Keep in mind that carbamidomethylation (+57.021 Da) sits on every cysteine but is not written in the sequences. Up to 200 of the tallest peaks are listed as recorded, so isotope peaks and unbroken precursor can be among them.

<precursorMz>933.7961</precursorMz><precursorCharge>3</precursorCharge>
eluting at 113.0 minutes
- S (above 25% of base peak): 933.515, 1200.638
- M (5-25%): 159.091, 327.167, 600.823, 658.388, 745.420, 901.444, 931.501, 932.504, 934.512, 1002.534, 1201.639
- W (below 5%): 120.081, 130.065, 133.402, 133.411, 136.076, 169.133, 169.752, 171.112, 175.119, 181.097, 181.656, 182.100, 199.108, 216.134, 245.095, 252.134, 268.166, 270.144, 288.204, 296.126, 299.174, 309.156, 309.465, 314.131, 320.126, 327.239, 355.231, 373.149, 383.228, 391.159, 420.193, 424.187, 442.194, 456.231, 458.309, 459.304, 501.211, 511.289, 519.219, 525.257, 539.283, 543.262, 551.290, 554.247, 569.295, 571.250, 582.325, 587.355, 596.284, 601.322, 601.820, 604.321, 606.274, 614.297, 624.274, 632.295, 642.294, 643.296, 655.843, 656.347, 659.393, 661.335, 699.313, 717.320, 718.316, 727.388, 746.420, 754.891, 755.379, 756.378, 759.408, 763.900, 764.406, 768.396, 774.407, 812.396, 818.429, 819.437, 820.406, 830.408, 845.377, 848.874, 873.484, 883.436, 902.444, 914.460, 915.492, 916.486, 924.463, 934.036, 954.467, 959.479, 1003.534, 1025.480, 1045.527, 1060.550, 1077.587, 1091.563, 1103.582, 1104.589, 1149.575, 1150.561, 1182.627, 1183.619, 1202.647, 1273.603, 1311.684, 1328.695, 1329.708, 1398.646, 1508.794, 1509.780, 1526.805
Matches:
- ADWPTALGAAGFDPTQPTAWSAEGLLR - 0.99
PTMs: none | Formula: C127H187N33O39 | Calculated mass: 2798.3664 Da | Mass error: +0.0 ppm | Matched intensity: 54% | Backbone bonds with an ion: 19 of 26 | Protein match: Putative S-adenosyl-L-methionine-dependent methyltransferase Rv0726c (Rv0726c, P9WFI7) | Position in protein: 169-195 | Species: Mycobacterium tuberculosis | Neutral mass: 2798.366 Da | Residues whose order the peaks leave open: A1-W3, P4-T5, G11-D13, P14-T15, G24-L25
Annotated peaks: imm F = 120.081 | imm W = 159.091 | int LG = 171.112 | y1 = 175.119 | int PT-H2O = 181.097 | int PT-H2O 13C = 182.100 | int PT = 199.108 | int PTA-H2O = 252.134 | int PTA = 270.144 | y2 = 288.204 | int PTQ-H2O = 309.156 | int GFD = 320.126 | int PTQ = 327.167 | b3 = 373.149 | int PTAL = 383.228 | int AGFD = 391.159 | int DPTQ = 442.194 | y4 = 458.309 | int PTALGA = 511.289 | b5 = 571.250 | y5 = 587.355 | y11++ = 600.823 | y11++ 13C = 601.322 | y11++ 13C2 = 601.820 | a6 = 614.297 | b6-H2O = 624.274 | b6 = 642.294 | b6 13C = 643.296 | y12-H2O++ = 655.843 | y12-H2O++ 13C = 656.347 | y6 = 658.388 | y6 13C = 659.393 | y7 = 745.420 | y7 13C = 746.420 | y14-H2O++ = 754.891 | b7 = 755.379 | b7 13C = 756.378 | y14++ = 763.900 | y14++ 13C = 764.406 | b8 = 812.396 | b9 = 883.436 | y8 = 931.501 | y8 13C = 932.504 | b10 = 954.467 | y9 = 1002.534 | y9 13C = 1003.534 | y10 = 1103.582 | y10 13C = 1104.589 | y11-H2O = 1182.627 | y11 = 1200.638 | y11 13C = 1201.639 | y11 13C2 = 1202.647 | y12-NH3 = 1311.684 | y12 = 1328.695 | y12 13C = 1329.708 | y14-H2O = 1508.794 | y14-NH3 = 1509.780 | y14 = 1526.805

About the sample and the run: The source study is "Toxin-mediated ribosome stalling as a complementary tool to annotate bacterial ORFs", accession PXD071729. The sample originates from Mycobacterium tuberculosis H37Rv. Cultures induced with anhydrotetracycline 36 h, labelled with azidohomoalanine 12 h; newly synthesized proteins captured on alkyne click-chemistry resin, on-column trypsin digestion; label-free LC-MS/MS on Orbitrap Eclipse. Digestion protease: trypsin. Tandem mass spectra were obtained on Orbitrap Eclipse.